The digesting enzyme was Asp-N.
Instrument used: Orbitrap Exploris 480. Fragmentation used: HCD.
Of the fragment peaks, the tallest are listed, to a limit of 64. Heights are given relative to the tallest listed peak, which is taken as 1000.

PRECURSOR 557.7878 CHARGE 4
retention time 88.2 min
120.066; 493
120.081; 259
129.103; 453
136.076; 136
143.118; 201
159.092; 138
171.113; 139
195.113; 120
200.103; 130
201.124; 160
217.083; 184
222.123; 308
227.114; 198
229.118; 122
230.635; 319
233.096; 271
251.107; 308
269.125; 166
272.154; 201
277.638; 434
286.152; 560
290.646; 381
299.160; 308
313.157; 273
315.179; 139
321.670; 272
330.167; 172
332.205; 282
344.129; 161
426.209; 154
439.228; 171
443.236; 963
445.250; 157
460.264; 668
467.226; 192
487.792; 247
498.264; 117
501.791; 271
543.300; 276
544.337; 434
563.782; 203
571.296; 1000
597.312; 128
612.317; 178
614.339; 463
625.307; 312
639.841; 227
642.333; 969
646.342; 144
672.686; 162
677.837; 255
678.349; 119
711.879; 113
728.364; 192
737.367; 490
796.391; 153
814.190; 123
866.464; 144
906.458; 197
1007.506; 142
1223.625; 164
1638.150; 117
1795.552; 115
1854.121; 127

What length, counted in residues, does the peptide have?
Residues: 20.

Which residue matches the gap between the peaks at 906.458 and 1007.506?
Peak-to-peak difference 101.048; matches threonine (T), residue mass 101.048.

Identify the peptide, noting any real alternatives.
SRAQQALSELHTVEKAVEMT - 99%

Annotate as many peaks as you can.
b5 571.296, b6 642.333, b4 443.236, b5^2 286.152, y1 120.066, y13^2 737.367, a6 614.339, b5-NH3^2 277.638, b6-NH3 625.307, b4^2 222.123, y2 251.107, a5 543.300, b6-NH3^2 313.157, b6^2 321.670, y2-H2O 233.096, y10-H2O^2 563.782, internal AV-CO 143.118, b2-NH3 227.114, y8 906.458, internal SELH 467.226, y13-H2O^2 728.364, internal SE 217.083, internal LSE 330.167, internal LS 201.124, b4-NH3 426.209, b16-H2O^2 866.464, y9 1007.506, b3 315.179, internal AV 171.113, internal AQ 200.103, internal VE 229.118, y6 678.349

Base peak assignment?
m/z 571.296 corresponds to b5, i.e. the first 5 residues (SRAQQ), charge 1+.